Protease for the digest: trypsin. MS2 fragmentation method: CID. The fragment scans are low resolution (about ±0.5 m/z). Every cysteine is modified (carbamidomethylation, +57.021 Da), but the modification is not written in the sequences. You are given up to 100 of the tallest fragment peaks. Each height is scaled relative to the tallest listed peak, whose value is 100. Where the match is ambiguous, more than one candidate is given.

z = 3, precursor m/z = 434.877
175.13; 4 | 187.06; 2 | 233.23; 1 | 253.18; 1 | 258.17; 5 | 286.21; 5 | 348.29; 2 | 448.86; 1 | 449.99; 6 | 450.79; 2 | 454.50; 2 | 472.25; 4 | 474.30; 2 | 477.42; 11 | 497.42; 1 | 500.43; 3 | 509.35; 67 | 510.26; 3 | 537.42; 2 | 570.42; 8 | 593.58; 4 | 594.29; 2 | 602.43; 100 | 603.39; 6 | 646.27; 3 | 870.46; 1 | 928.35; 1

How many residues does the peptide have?
It has 11 residues.

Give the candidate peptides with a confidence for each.
VWM(ox)SHGDVVEK, firm, 99%

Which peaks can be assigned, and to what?
286.21 b2, 474.30 y4, 500.43 y9-H2O++, 509.35 y9++, 602.43 y10++, 646.27 y6, 870.46 y8, 928.35 b8

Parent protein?
GMP synthase [glutamine-hydrolyzing] (guaA, Q6MLD2, Bdellovibrio bacteriovorus), residues 122 to 132.